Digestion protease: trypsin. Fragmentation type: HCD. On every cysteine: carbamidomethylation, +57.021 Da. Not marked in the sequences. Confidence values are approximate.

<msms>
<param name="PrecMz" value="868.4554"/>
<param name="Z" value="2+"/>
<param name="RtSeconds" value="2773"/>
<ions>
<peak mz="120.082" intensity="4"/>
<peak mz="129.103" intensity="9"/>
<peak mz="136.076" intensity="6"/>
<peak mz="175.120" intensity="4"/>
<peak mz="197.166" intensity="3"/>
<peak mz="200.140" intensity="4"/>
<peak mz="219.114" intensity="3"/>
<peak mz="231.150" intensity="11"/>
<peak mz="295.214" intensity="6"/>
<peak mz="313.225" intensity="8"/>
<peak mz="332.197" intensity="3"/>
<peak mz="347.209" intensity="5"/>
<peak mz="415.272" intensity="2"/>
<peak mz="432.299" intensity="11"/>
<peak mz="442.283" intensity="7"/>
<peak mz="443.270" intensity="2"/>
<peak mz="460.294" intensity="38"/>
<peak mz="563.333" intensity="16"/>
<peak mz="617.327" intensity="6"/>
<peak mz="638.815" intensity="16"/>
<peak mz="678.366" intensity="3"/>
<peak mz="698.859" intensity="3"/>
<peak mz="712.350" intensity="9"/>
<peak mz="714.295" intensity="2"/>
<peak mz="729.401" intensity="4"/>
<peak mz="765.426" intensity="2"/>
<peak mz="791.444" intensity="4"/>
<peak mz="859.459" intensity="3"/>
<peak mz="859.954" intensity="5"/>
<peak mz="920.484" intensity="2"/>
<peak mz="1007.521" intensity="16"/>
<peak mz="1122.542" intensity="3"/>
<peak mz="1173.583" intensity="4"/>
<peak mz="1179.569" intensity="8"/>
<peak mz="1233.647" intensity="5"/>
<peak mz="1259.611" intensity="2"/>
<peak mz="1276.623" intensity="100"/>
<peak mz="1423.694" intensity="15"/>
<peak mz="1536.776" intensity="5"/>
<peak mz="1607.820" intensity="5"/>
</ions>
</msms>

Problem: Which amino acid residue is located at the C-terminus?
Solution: Arginine (R)

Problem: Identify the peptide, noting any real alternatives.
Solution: KALFPGDSEIDQLFR
Assignment confidence: 99%

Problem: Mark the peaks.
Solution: 120.082 = immonium F | 175.120 = y1 | 200.140 = b2 | 295.214 = b3-H2O | 313.225 = b3 | 332.197 = ALF internal | 432.299 = a4 | 442.283 = b4-H2O | 443.270 = b4-NH3 | 460.294 = b4 | 563.333 = y4 | 638.815 = y11++ | 678.366 = y5 | 698.859 = b13-H2O++ | 712.350 = y12++ | 729.401 = b7 | 791.444 = y6 | 859.459 = p-H2O++ | 859.954 = p-H2O++ M+1 | 920.484 = y7 | 1007.521 = y8 | 1122.542 = y9 | 1173.583 = b11 | 1179.569 = y10 | 1276.623 = y11 | 1423.694 = y12 | 1536.776 = y13 | 1607.820 = y14